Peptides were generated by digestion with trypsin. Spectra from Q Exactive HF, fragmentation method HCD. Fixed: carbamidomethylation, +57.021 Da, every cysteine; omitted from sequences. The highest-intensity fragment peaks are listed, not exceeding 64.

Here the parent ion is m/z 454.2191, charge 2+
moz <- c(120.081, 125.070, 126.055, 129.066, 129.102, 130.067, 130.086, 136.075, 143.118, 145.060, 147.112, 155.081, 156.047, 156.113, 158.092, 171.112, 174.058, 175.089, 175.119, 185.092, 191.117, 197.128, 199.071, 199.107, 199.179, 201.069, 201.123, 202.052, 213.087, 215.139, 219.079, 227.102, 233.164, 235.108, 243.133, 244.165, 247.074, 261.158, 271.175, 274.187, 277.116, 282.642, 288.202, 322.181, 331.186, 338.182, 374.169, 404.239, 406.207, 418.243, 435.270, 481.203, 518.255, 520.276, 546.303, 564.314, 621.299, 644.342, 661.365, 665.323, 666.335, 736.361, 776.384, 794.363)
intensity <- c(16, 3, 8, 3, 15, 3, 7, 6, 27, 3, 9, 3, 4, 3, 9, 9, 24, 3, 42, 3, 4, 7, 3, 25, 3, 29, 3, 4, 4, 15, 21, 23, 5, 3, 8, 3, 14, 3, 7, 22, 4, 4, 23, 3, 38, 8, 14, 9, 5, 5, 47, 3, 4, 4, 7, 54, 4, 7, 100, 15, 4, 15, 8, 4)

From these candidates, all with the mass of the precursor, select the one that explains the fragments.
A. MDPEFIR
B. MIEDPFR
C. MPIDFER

Answer A: MDPEFIR. Matched b and y fragment ions: 7 for A, 3 for B and 2 for C.

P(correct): 99%
Ions assigned: 175.119: y1 +R, 288.202: y2 +I, 435.270: y3 +F, 564.314: y4 +E, 661.365: y5 +P, 331.186: y5²⁺, 247.074: b2 +MD, 158.092: y1-NH3, 271.175: y2-NH3, 418.243: y3-NH3, 546.303: y4-H2O, 644.342: y5-NH3, 322.181: y5-H2O²⁺, 219.079: a2, 185.092: int DP-CO, 199.107: int PE-CO, 213.087: int DP, 227.102: int PE, 233.164: int FI-CO, 261.158: int FI, 277.116: int EF, 374.169: int PEF, 120.081: imm. F